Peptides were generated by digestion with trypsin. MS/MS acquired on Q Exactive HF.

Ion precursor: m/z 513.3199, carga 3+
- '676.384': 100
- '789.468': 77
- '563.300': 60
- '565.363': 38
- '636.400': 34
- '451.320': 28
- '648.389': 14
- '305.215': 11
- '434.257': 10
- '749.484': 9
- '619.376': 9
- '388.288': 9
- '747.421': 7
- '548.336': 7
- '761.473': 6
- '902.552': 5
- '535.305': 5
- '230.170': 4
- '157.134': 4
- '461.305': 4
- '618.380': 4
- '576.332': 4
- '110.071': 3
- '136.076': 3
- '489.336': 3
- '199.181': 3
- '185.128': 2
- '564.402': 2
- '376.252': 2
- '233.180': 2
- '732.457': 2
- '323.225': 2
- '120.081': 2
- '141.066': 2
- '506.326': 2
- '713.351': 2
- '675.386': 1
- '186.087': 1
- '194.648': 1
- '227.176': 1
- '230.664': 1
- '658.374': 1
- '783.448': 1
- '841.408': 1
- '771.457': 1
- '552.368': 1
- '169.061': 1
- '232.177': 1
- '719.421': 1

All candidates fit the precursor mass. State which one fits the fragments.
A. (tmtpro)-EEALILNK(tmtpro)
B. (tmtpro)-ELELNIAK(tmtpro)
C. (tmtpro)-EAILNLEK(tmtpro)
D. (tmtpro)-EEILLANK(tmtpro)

D.

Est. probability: 99%
What each peak is: 451.320 y1, 565.363 y2, 636.400 y3, 749.484 y4, 434.257 b1, 563.300 b2, 676.384 b3, 789.468 b4, 902.552 b5, 548.336 y2-NH3, 619.376 y3-NH3, 732.457 y4-NH3, 658.374 b3-H2O, 771.457 b4-H2O, 535.305 a2, 648.389 a3, 761.473 a4, 157.134 int LA-CO, 185.128 int LA, 186.087 int AN, 199.181 int IL-CO, 227.176 int IL, 305.215 tag ion